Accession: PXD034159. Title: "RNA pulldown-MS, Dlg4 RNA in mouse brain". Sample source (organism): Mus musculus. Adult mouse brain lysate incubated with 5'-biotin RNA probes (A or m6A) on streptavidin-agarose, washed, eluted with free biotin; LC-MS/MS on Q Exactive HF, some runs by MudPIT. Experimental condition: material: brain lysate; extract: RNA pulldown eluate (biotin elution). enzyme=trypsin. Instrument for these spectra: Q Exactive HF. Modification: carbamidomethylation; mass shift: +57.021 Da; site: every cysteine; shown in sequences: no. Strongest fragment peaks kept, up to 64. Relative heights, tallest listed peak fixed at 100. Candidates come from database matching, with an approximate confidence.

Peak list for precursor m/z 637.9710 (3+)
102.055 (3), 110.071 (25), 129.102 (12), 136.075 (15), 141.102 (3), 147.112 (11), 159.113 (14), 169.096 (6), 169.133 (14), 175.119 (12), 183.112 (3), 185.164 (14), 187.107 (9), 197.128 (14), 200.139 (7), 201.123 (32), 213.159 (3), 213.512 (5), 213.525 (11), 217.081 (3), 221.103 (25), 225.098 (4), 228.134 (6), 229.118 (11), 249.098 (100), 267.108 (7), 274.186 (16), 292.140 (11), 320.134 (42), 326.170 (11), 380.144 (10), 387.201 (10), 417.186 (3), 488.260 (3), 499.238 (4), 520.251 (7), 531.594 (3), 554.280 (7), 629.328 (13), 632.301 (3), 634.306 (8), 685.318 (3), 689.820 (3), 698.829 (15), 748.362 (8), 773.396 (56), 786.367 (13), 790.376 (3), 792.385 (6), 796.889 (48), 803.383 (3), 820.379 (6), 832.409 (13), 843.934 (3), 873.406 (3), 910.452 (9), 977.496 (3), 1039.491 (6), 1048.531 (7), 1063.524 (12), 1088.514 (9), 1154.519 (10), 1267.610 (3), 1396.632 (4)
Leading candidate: [-17.0265]-QHAPVEIDEHPCIEVR
Est. probability: 0.99
Not ruled out: none in contention
Mods: cyclisation to pyroglutamate on the N-terminus
Theoretical neutral mass: 1910.8945 Da
Precursor error: -1.7 ppm
Intensity explained: 71%
Neutral mass: 1910.891 Da
Residues whose order the peaks leave open: Q1-H2, P11-E14
Identified fragments: immonium E (102.055), immonium H (110.071), int. AP-CO (141.102), int. AP (169.096), int. PV-CO (169.133), y1 (175.119), int. PV (197.128), int. VE-CO (201.123), a2 (221.103), int. VE (229.118), b2 (249.098), int. EH (267.108), y2 (274.186), a3 (292.140), b3 (320.134), int. PVE (326.170), y6^2+ (387.201), b4 (417.186), y8^2+ (520.251), y13^3+ (531.594), int. PVEID (554.280), y10^2+ (634.306), y11-H2O^2+ (689.820), y11^2+ (698.829), y12^2+ (748.362), y6 (773.396), y13^2+ (796.889), y14^2+ (832.409), b8 (873.406), y7 (910.452), y8 (1039.491), y9 (1154.519), y10 (1267.610)